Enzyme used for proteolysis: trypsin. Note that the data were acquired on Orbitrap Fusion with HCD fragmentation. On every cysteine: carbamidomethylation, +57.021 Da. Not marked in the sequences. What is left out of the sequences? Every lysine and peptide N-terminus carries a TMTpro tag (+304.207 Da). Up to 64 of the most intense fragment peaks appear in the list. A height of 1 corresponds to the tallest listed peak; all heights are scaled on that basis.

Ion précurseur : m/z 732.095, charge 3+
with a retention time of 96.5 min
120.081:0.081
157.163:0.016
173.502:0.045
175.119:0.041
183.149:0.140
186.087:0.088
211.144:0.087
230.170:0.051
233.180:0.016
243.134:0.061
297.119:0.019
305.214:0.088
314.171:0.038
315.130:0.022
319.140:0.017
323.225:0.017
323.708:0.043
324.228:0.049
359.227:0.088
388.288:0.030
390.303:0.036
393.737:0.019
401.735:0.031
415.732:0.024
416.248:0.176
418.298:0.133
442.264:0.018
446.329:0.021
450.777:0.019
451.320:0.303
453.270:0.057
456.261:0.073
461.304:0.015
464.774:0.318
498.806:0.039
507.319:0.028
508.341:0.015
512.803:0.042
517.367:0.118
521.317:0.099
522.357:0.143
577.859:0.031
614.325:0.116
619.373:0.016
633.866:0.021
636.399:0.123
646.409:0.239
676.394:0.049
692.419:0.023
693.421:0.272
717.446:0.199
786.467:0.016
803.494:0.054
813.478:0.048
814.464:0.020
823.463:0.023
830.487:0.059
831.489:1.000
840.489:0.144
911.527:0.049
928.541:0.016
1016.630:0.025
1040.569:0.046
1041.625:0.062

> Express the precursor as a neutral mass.
2193.263 Da, where the mass equals 3 times (m/z − 1.00728).

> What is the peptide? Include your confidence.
{"IVEANPLLEAFGNAK": "99%"}

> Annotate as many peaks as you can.
831.489: b5, 451.320: y1, 693.421: y4, 646.409: b3, 717.446: b4, 840.489: y5, 522.357: y2, 183.149: int PL-28, 418.298: b1, 636.399: y3, 517.367: b2, 305.214: cleaved tag, 186.087: int AN, 211.144: int PL, 120.081: imm. F, 1041.625: b7, 243.134: int LE, 453.270: int PLLE, 803.494: a5, 324.228: int PLL, 676.394: y4-17, 911.527: y6, 813.478: b5-18, 1040.569: y7, 314.171: int LEA, 390.303: a1, 823.463: y5-17, 315.130: int EAN, 633.866: y9^2+, 814.464: b5-17, 297.119: int EAN-18, 319.140: int FGN, 928.541: b6, 619.373: y3-17

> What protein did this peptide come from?
Unconventional myosin-VI (Myo6, A0A8I6ACM8), residues 182 to 196 (shared; other genes: 1).

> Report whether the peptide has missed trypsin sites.
No.

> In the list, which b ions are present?
b1, b2, b3, b4, b5, b6 and b7.